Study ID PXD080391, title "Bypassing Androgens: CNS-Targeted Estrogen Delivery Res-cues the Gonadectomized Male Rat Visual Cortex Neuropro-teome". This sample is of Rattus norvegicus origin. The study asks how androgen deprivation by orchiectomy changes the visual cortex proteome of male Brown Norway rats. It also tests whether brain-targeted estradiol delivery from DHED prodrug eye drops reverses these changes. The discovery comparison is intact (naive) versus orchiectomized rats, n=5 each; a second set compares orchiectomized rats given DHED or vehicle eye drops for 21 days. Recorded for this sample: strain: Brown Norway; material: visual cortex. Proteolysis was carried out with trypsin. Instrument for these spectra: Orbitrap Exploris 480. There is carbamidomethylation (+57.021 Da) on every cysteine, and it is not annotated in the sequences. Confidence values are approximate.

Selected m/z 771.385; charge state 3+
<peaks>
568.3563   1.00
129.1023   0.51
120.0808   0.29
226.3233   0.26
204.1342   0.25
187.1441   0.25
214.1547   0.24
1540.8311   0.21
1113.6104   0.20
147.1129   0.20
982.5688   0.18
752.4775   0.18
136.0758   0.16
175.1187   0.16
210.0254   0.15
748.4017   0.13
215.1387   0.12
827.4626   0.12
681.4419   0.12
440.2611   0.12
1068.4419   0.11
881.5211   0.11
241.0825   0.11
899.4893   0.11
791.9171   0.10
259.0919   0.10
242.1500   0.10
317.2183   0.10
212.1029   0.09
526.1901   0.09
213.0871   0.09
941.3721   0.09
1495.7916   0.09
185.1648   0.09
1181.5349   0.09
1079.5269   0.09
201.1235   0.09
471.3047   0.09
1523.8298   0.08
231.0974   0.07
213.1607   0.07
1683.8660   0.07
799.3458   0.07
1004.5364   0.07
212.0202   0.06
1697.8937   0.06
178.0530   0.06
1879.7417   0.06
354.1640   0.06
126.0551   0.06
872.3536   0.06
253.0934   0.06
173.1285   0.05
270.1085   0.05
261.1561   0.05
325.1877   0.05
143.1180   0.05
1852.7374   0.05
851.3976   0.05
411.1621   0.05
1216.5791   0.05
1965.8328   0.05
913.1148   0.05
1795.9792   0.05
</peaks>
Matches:
#1 QLEEETSPDGIMTEALPPARK | confident
Modified residues: none; Monoisotopic mass: 2311.1366 Da; Share of listed intensity explained: 46%; Protein match: NADH dehydrogenase [ubiquinone] 1 beta subcomplex subunit 9 (Ndufb9, B5DER0); Taxon: Rattus norvegicus; Observed mass: 2311.133 Da
Ions assigned: 147.1129 = y1; 471.3047 = y4; 568.3563 = y5; 681.4419 = y6; 752.4775 = y7; 881.5211 = y8; 982.5688 = y9; 1113.6104 = y10; 1495.7916 = y14; 748.4017 = y14²⁺; 791.9171 = y15²⁺; 1683.8660 = y16; 242.1500 = b2; 129.1023 = y1-H2O; 354.1640 = b3-NH3; 799.3458 = b7-H2O; 1068.4419 = b10-H2O; 1181.5349 = b11-H2O; 214.1547 = a2; 270.1085 = int PDG
Likely interfering peptide: SGEHDFGAAFDGDGDRNMILGK, charge 3, m/z 770.35; its peaks: 204.1342 = y2; 317.2183 = y3; 411.1621 = b4; 526.1901 = b5; 872.3536 = b9; 1879.7417 = b18